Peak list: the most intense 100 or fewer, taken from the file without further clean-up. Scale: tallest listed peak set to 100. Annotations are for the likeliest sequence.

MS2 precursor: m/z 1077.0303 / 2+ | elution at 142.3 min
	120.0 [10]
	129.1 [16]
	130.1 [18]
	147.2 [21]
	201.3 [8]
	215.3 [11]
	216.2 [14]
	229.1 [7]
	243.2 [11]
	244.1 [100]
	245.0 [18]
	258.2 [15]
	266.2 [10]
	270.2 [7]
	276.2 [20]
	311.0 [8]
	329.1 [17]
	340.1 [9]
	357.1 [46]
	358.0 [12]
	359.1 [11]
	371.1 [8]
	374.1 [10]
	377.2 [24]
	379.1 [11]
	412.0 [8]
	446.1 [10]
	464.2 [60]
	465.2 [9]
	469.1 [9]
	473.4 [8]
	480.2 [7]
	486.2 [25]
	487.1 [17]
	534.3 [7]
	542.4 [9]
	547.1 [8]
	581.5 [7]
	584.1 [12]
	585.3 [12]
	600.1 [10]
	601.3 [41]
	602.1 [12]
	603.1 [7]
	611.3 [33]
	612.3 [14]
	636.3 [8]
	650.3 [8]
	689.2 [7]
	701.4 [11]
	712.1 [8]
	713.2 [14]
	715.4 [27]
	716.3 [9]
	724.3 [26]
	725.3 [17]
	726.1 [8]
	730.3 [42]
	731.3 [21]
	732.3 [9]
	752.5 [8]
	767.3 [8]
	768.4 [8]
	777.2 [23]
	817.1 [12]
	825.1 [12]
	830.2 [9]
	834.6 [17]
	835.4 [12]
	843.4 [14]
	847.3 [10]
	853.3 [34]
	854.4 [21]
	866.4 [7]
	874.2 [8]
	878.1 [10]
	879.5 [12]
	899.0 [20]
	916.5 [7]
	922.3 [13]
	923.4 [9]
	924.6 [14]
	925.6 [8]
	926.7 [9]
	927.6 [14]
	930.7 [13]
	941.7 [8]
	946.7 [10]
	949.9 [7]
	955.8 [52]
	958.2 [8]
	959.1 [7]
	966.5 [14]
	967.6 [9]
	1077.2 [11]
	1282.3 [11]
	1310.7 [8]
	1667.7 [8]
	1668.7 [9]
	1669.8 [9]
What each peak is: 147.2: y1 | 276.2: y2 | 377.2: y3 | 464.2: y4 | 611.3: y5 | 724.3: y6 | 853.3: y7 | 966.5: y8 | 534.3: y9++ | 1310.7: y11 | 777.2: y13++ | 1667.7: y14 | 834.6: y14++ | 899.0: y15++ | 955.8: y16++ | 244.1: b2 | 357.1: b3 | 486.2: b4 | 601.3: b5 | 730.3: b6 | 843.4: b7 | 958.2: b8 | 130.1: y1-NH3 | 258.2: y2-H2O | 446.1: y4-H2O | 216.2: a2 | 329.1: a3 | 129.1: b1 or y1-H2O | 120.0: imm(F) | 358.0: b3 isotope | 465.2: y4 isotope | 602.1: b5 isotope | 612.3: y5 isotope | 731.3: b6 isotope | 854.4: y7 isotope | 967.6: y8 isotope | 1668.7: y14 isotope
Candidate: [+57.0215]-ADIEDELDKTIELFSTEK, probability 0.75; else AD[+57.0215]IEDELDKTIELFSTEK, probability 0.15

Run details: enzyme=trypsin. MS2 fragmentation method: HCD. Low-resolution MS/MS; allow 0.5 m/z on fragment masses.